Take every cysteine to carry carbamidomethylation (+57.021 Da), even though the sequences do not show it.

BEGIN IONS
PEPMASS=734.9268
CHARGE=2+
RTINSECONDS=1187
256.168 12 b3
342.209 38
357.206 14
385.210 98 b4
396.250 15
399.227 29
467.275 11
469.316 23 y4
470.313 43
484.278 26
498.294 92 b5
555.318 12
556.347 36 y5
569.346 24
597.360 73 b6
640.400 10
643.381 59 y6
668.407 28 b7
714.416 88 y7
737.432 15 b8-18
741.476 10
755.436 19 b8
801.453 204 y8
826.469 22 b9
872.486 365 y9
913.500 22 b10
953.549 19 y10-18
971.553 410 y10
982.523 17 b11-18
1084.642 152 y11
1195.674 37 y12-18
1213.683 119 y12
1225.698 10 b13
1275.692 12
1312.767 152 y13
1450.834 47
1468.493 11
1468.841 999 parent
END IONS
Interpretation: GVVEIVASASSPKPK
Estimated confidence: near certain, 99%
Alternatives: none found
Elemental formula: C65H113N17O21; Share of listed intensity explained: 91%; Bond coverage: 11 of 14; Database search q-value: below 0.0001; Neutral mass: 1467.839 Da; Order not shown by the fragments: G1-V2, P12-K13, P14-K15

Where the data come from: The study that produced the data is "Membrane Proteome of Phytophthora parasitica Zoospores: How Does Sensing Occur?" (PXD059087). Sample species: Phytophthora nicotianae. The peptides result from digestion with trypsin. Source instrument: timsTOF Pro.